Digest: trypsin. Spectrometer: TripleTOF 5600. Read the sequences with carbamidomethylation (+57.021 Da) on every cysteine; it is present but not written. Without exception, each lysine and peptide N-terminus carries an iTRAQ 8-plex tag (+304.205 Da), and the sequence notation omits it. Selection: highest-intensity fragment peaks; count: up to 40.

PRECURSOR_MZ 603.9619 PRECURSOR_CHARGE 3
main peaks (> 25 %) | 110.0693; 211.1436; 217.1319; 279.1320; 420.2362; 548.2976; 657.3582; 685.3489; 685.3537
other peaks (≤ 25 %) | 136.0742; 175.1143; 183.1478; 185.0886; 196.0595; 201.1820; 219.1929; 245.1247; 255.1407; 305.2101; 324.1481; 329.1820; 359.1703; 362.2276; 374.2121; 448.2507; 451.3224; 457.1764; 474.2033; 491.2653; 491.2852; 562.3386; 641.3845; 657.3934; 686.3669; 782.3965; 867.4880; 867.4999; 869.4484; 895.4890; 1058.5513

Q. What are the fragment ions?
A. 279.1320 [y2+ +PY], 420.2362 [b1+ +D], 491.2653 [b2+ +A], 548.2976 [b3+ +G], 685.3537 [b4+ +H], 782.3965 [b5+ +P], 895.4890 [b6+ +L], 448.2507 [b6++], 1058.5513 [b7+ +Y], 657.3582 [a4+], 867.4999 [a6+], 183.1478 [int(PL-CO)], 211.1436 [int(PL)], 217.1319 [int(PF-CO)], 245.1247 [int(PF)], 359.1703 [int(PFN)], 110.0693 [imm. H], 136.0742 [imm. Y], 305.2101 [tag ion]

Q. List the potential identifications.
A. DAGHPLYPFNDPY [0.99]

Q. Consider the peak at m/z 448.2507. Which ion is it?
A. The ion observed at m/z 448.2507 is b6++. It represents the first 6 residues (DAGHPL), charge 2+.